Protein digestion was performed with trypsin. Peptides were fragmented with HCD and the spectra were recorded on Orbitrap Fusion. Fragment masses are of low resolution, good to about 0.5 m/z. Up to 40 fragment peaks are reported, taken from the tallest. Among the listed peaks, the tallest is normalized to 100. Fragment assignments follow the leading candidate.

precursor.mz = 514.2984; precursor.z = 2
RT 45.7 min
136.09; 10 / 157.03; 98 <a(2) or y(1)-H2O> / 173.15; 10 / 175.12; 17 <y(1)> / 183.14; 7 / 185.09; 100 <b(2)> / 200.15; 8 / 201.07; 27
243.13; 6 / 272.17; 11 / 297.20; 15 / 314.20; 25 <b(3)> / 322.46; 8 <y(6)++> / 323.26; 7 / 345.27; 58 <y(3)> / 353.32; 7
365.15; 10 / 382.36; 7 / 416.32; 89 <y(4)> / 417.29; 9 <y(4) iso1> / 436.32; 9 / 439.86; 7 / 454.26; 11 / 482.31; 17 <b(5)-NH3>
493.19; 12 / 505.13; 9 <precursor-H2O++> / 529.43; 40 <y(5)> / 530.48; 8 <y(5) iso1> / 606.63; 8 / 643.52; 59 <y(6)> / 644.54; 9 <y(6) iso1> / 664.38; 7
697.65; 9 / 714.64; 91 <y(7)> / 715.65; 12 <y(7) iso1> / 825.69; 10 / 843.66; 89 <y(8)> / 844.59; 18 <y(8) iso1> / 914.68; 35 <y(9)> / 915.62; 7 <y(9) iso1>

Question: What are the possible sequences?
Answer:
#1 LAEANLAGIR: 0.99

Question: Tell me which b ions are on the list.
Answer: b2 and b3.

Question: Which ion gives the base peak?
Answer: Ion b(2) is the peak at m/z 185.09: the first 2 residues (LA), charge 1+.

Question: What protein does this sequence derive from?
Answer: Peptide chain release factor 1 (prfA, A9W1A4), residues 55 to 64.

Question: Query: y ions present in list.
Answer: y1, y3, y4, y5, y6, y7, y8 and y9.